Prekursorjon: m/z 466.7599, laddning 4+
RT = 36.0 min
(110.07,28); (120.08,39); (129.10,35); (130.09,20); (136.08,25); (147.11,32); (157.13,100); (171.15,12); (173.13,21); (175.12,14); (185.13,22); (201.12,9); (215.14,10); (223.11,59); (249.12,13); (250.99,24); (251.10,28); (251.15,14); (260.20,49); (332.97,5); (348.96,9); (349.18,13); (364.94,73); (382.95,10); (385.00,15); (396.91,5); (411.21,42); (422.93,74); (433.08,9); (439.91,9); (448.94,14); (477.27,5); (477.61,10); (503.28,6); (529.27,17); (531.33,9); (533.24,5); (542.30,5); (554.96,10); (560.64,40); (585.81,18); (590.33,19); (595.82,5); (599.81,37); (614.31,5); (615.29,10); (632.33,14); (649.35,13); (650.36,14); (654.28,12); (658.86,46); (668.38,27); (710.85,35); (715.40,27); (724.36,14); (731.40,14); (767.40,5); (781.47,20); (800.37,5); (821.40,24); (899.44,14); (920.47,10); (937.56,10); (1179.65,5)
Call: ALSYLHNQGVIHRDIK
How sure: almost certain
Monoisotopic mass: 1863.0115 Da
Share of listed intensity explained: 40%
Protein: Serine/threonine-protein kinase PAK 5 (PAK5, Q9P286)
Position in protein: 555-570
Neutral mass: 1863.010 Da
Ion assignments: 147.11 (y1); 260.20 (y2); 531.33 (y4); 668.38 (y5); 781.47 (y6); 937.56 (y8); 1179.65 (y10); 590.33 (y10++); 658.86 (y11++); 715.40 (y12++); 477.27 (y12+++); 560.64 (y14+++); 185.13 (b2); 129.10 (y1-H2O); 130.09 (y1-NH3); 650.36 (y11-NH3++); 157.13 (a2); 110.07 (H immonium); 136.08 (Y immonium)

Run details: The sample material stems from Homo sapiens. Proteins were digested with trypsin. Note that fragmentation was by HCD.